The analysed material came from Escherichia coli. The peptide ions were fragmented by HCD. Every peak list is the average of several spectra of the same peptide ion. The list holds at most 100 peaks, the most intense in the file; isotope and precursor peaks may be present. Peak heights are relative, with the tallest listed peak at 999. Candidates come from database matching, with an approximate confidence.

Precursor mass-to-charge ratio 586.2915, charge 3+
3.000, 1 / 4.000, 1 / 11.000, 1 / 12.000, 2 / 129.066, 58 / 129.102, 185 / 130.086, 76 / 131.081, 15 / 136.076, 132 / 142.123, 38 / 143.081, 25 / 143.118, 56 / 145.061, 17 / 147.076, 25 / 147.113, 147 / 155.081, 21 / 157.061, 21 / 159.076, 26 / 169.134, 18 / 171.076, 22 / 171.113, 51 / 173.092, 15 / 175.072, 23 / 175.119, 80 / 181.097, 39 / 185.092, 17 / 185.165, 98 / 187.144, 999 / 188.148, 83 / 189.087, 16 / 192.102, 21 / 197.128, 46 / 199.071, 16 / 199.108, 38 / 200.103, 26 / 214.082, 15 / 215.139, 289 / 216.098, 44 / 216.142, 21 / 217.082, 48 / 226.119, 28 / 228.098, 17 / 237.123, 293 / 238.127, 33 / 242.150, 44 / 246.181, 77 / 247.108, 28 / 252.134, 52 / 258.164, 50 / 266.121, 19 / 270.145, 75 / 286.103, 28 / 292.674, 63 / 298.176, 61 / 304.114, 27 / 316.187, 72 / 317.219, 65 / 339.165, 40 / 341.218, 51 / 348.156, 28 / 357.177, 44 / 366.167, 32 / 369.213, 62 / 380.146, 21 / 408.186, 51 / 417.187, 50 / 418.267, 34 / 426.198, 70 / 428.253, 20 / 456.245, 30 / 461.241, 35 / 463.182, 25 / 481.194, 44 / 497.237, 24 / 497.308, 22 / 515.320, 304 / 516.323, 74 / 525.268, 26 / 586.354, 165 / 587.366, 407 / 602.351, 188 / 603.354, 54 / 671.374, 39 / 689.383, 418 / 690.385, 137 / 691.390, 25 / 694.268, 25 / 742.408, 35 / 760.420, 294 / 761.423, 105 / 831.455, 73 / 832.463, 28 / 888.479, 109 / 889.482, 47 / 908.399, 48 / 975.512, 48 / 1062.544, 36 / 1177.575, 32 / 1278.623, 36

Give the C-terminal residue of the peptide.
Lysine, written K.

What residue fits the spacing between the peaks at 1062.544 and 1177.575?
The observed gap, 115.031, agrees with the residue mass of aspartate (D), 115.027.

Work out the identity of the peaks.
m/z 147.113: y1 +K
m/z 246.181: y2 +V
m/z 317.219: y3 +A
m/z 418.267: y4 +T
m/z 515.320: y5 +P
m/z 258.164: y5^2
m/z 602.351: y6 +S
m/z 689.383: y7 +S
m/z 760.420: y8 +A
m/z 831.455: y9 +A
m/z 888.479: y10 +G
m/z 975.512: y11 +S
m/z 1062.544: y12 +S
m/z 1177.575: y13 +D
m/z 1278.623: y14 +T
m/z 215.139: b2 +TI
m/z 316.187: b3 +T
m/z 129.102: y1-18
m/z 130.086: y1-17
m/z 497.308: y5-18
m/z 292.674: y6-18^2
m/z 671.374: y7-18
m/z 742.408: y8-18
m/z 197.128: b2-18
m/z 298.176: b3-18
m/z 461.241: b4-18
m/z 908.399: b9-18
m/z 187.144: a2
m/z 129.066: int GA
m/z 131.081: int AS-28
m/z 143.081: int AA
m/z 143.118: int AV-28
m/z 145.061: int SG
m/z 147.076: int SS-28
m/z 155.081: int TA-18
m/z 157.061: int SS-18
m/z 159.076: int AS
m/z 171.113: int AV
m/z 173.092: int TA
m/z 175.072: int SS
m/z 181.097: int PT-18
m/z 185.092: int SP
m/z 189.087: int TD-28
m/z 199.071: int TD-18
m/z 199.108: int PT
m/z 200.103: int GAA
m/z 216.098: int SGA
m/z 217.082: int TD
m/z 252.134: int PTA-18
m/z 270.145: int PTA
m/z 286.103: int TDS-18
m/z 304.114: int TDS
m/z 348.156: int TYT-18
m/z 357.177: int SPTA
m/z 366.167: int TYT
m/z 369.213: int PTAV
m/z 380.146: int YTD
m/z 481.194: int TYTD
m/z 136.076: Imm-Y
m/z 188.148: a2 M+1
m/z 216.142: b2 M+1
m/z 516.323: y5 M+1
m/z 603.354: y6 M+1
m/z 690.385: y7 M+1
m/z 691.390: y7 M+2
m/z 761.423: y8 M+1
m/z 832.463: y9 M+1
m/z 889.482: y10 M+1

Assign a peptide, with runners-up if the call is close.
  TITYTDSSGAASSPTAVK: confident

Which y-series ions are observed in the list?
y1, y2, y3, y4, y5, y6, y7, y8, y9, y10, y11, y12, y13 and y14.

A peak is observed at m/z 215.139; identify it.
The peak at m/z 215.139 belongs to b2, i.e. the first 2 residues (TI), charge 1+.

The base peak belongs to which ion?
The peak at m/z 187.144 is assigned to a2, which represents the first 2 residues (TI), charge 1+, minus CO.